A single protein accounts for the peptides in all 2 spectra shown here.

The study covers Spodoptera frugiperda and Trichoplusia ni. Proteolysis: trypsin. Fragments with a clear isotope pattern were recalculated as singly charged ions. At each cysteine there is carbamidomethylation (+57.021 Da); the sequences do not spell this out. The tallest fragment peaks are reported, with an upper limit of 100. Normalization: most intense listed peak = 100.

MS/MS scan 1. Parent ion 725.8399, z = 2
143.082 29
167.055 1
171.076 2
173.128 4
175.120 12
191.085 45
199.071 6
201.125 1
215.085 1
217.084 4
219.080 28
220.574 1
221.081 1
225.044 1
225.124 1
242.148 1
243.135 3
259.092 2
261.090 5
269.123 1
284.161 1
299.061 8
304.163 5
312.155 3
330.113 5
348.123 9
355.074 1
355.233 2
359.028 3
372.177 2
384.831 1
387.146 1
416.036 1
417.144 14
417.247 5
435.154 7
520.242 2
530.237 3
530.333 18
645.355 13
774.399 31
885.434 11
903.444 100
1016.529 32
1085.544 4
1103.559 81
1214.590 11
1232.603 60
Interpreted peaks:
y1: 175.120
y2: 304.163
y3: 417.247
y4: 530.333
y5: 645.355
y6: 774.399
y7: 903.444
y8: 1016.529
y9: 1103.559
y10: 1232.603
b2: 219.080
b3: 348.123
b4: 435.154
y7-H2O: 885.434
y9-H2O: 1085.544
y10-H2O: 1214.590
b3-H2O: 330.113
b4-H2O: 417.144
b5-H2O: 530.237
a2: 191.085
internal SI-CO: 173.128
internal ES-H2O: 199.071
internal SI: 201.125
internal ES: 217.084
internal IE-H2O: 225.124
internal IE: 243.135
internal EE: 259.092
internal ME: 261.090
internal IEE: 372.177
Interpretation: SMESIEEDLLER
Assignment confidence: confident, 99%

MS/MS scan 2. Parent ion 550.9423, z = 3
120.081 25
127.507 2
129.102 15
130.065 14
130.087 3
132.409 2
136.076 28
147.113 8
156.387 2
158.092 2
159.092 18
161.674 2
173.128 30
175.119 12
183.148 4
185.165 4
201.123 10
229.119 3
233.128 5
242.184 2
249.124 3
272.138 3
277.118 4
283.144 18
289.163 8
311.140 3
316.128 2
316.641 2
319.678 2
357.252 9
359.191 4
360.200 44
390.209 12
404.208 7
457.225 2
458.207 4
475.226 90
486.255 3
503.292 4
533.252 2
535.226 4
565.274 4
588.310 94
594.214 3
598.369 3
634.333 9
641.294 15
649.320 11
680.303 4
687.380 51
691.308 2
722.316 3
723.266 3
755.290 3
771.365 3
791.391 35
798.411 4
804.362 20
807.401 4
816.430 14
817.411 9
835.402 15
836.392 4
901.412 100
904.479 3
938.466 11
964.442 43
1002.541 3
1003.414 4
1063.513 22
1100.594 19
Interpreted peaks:
y1: 175.119
y2: 289.163
y3: 360.200
y4: 475.226
y5: 588.310
y6: 687.380
y7: 816.430
b2: 242.184
b4: 486.255
b5: 649.320
b6: 835.402
b7: 964.442
b8: 1063.513
y1-NH3: 158.092
y2-NH3: 272.138
y7-H2O: 798.411
a6: 807.401
internal EV-CO: 201.123
internal EV: 229.119
internal WE: 316.128
imm(Y): 136.076
imm(W): 159.092
Interpretation: LKEDYWEVLDANR
Assignment confidence: confident, 99%

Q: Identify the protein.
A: Thymidylate kinase (LOC113492125, A0A7E5VAC6, Trichoplusia ni).

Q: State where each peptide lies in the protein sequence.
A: LKEDYWEVLDANR (164-176), SMESIEEDLLER (177-188).

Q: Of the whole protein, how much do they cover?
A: 25 out of 208 residues (12%).